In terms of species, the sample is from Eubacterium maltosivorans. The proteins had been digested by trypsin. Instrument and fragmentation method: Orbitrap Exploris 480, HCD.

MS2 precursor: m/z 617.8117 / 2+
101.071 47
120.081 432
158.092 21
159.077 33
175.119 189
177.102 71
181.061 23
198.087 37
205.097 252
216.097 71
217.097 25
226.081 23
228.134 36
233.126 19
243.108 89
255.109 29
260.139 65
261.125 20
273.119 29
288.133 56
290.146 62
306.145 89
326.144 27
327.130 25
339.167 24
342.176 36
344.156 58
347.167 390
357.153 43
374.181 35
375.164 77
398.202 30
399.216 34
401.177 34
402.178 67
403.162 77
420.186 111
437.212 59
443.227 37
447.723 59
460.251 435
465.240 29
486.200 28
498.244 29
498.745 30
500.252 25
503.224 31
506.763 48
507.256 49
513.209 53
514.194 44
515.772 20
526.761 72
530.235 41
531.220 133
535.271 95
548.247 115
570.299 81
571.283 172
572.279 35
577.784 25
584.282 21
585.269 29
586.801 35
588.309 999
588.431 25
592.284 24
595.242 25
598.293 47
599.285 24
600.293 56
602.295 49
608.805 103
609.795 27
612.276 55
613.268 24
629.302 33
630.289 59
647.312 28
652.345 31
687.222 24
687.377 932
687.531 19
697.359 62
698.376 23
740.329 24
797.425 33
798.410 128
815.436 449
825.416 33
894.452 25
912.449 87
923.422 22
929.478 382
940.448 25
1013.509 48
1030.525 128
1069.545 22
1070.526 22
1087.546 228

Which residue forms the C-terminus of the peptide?
Arginine, R.

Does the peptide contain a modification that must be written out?
No, none.

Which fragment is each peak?
- 588.309: y5
- 687.377: y6
- 815.436: y7
- 460.251: y4
- 120.081: immonium F
- 347.167: y3
- 929.478: y8
- 205.097: b2
- 1087.546: y10
- 175.119: y1
- 571.283: y5-NH3
- 531.220: b5-NH3
- 1030.525: y9
- 798.410: y7-NH3
- 548.247: b5
- 420.186: b4
- 608.805: precursor-H2O^2
- 535.271: y10-H2O^2
- 243.108: NQ internal
- 306.145: b3
- 912.449: y8-NH3
- 570.299: y5-H2O
- 403.162: b4-NH3
- 216.097: TN internal
- 177.102: a2
- 402.178: b4-H2O
- 290.146: y2
- 630.289: b6-NH3
- 344.156: TNQ internal
- 288.133: b3-H2O
- 507.256: y9-NH3^2
- 1013.509: y9-NH3
- 506.763: y9-H2O^2
- 101.071: immonium Q
- 530.235: b5-H2O
- 198.087: TN-H2O internal
- 443.227: y4-NH3
- 228.134: QV internal
- 342.176: NQV internal
- 399.216: y7-H2O^2
- 401.177: GTNQ internal
- 159.077: GT internal
- 797.425: y7-H2O
- 629.302: b6-H2O
- 465.240: y8^2
- 273.119: y2-NH3
- 647.312: b6
- 326.144: TNQ-H2O internal
- 1070.526: y10-NH3
- 1069.545: y10-H2O
- 158.092: y1-NH3
- 515.772: y9^2

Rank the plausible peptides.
{"FGTNQVQLGDR": "99%"}

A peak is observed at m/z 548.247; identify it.
The signal at m/z 548.247 corresponds to b5, namely the first 5 residues (FGTNQ), charge 1+.

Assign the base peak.
It is y5 at m/z 588.309: the last 5 residues (QLGDR), charge 1+.